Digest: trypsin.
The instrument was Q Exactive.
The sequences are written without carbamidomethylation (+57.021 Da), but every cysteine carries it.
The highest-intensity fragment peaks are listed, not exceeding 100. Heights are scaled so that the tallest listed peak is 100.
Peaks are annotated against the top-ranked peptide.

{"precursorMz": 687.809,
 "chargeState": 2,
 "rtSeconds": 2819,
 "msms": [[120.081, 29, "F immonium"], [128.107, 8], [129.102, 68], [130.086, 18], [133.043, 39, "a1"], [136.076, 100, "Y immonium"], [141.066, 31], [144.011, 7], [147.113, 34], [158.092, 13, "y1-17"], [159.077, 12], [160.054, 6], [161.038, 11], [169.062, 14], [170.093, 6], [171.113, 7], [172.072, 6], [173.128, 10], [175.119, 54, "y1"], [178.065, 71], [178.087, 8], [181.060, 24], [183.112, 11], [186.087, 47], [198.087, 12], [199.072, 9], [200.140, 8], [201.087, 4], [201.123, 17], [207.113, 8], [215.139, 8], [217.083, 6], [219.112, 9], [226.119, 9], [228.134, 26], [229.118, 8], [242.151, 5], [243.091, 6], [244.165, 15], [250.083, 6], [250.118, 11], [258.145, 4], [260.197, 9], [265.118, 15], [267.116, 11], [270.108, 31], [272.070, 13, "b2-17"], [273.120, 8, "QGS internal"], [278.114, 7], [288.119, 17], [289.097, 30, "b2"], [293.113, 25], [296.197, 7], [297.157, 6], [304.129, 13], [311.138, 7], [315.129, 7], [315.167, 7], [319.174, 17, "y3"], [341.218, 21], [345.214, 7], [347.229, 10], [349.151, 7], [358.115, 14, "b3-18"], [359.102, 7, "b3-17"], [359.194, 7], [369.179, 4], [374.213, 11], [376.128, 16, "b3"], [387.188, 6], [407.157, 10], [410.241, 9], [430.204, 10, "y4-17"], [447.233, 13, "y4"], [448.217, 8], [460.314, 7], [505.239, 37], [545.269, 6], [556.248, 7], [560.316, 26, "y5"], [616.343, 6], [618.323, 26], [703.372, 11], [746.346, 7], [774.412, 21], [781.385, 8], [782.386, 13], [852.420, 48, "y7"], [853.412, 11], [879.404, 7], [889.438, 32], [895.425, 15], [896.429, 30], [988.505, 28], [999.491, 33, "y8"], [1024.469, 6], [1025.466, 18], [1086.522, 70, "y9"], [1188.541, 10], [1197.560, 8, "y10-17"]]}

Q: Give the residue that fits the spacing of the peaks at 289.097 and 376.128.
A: Difference 87.031, in line with serine (S) (residue mass 87.032).

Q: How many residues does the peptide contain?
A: 11 residues.

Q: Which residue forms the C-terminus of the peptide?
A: R (arginine).

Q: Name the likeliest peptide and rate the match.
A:
#1 CQSFYELQGSR (high, 99%)

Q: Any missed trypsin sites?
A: Missed sites: 0.

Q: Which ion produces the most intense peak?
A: Ion Y immonium is the peak at m/z 136.076: the immonium ion of tyrosine.

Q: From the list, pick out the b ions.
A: b2 and b3.